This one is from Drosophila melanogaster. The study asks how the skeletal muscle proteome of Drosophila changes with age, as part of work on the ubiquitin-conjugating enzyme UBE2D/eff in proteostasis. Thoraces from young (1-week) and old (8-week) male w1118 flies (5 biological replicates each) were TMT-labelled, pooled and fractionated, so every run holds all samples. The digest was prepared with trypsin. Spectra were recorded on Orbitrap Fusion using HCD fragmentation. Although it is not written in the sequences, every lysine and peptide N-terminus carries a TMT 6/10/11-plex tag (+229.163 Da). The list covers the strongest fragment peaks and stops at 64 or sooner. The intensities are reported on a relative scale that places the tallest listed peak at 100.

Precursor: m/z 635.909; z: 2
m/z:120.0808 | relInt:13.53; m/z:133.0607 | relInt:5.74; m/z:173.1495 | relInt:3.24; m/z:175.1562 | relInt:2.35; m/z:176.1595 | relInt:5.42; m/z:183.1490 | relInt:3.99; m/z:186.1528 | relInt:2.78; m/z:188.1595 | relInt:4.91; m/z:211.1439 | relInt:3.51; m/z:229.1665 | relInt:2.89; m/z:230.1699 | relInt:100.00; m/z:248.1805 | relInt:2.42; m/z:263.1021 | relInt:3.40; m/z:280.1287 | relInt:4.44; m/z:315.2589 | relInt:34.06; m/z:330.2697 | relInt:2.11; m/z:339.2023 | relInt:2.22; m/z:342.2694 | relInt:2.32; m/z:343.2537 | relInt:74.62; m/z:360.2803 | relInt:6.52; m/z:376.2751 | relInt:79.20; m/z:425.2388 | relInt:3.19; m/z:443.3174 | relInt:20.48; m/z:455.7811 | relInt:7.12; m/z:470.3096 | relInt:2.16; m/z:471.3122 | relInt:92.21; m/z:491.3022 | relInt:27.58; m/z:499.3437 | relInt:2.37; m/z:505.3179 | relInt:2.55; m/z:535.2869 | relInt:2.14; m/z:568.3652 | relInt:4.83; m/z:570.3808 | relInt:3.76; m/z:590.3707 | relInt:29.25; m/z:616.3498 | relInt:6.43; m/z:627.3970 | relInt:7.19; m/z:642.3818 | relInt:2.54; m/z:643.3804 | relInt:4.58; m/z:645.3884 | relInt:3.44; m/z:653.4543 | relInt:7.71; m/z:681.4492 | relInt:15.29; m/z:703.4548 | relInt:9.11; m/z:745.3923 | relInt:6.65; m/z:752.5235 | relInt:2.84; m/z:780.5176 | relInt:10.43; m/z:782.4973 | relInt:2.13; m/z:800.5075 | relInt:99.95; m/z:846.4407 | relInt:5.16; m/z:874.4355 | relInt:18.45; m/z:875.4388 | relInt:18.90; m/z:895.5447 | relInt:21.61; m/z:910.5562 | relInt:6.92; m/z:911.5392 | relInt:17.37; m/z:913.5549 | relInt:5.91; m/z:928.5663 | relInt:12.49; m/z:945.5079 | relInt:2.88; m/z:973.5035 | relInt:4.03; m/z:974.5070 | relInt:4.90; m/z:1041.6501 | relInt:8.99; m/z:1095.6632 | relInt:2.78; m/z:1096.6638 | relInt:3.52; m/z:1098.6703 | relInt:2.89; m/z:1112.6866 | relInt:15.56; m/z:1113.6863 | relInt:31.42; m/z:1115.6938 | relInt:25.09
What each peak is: y1 376.2751 | y2 491.3022 | y3 590.3707 | y4 703.4548 | y5 800.5075 | y6 928.5663 | b1 343.2537 | b2 471.3122 | b3 568.3652 | b4 681.4492 | b5 780.5176 | b6 895.5447 | y5-H2O 782.4973 | y6-H2O 910.5562 | y6-NH3 911.5392 | y6-H2O++ 455.7811 | a1 315.2589 | a2 443.3174 | a4 653.4543 | a5 752.5235 | precursor-NH3++ 627.3970 | int PI-CO 183.1490 | int PI 211.1439 | int QPI 339.2023 | int PIVD 425.2388 | cleaved tag 230.1699
First choice: LQPIVDK
Estimated probability: 99%
Calculated monoisotopic mass: 1269.8062 Da; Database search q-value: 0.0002; From protein: Eukaryotic translation initiation factor 4G1, isoform B (eIF4G1, A8DZ29); Protein's organism: Drosophila melanogaster; Precursor neutral mass: 1269.803 Da; Residues whose order the peaks leave open: none